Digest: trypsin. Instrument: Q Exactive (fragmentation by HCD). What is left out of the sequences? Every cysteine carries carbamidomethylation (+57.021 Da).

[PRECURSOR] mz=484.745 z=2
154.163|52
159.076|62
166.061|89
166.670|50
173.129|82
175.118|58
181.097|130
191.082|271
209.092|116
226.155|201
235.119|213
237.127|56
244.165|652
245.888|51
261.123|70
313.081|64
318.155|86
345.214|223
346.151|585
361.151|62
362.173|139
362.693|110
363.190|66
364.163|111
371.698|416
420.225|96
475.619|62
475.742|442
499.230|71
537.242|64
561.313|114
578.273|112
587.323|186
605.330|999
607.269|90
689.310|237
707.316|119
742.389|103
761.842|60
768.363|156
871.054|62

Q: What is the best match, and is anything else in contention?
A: EPHPYTPK (confidence 0.99)

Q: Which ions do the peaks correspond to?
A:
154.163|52 [unknown]
159.076|62 [unknown]
166.061|89 [unknown]
166.670|50 [unknown]
173.129|82 [unknown]
175.118|58 [unknown]
181.097|130 [unknown]
191.082|271 [unknown]
209.092|116 [b2-18]
226.155|201 [y2-18]
235.119|213 [PH internal]
237.127|56 [unknown]
244.165|652 [y2]
245.888|51 [unknown]
261.123|70 [PY internal]
313.081|64 [unknown]
318.155|86 [unknown]
345.214|223 [y3]
346.151|585 [b3-18]
361.151|62 [unknown]
362.173|139 [PYT internal]
362.693|110 [y6-18^2+]
363.190|66 [unknown]
364.163|111 [b3]
371.698|416 [y6^2+]
420.225|96 [y7^2+]
475.619|62 [unknown]
475.742|442 [precursor-18^2+]
499.230|71 [HPYT internal]
537.242|64 [unknown]
561.313|114 [unknown]
578.273|112 [unknown]
587.323|186 [y5-18]
605.330|999 [y5]
607.269|90 [unknown]
689.310|237 [unknown]
707.316|119 [b6-18]
742.389|103 [y6]
761.842|60 [unknown]
768.363|156 [unknown]
871.054|62 [unknown]

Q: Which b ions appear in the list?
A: b3.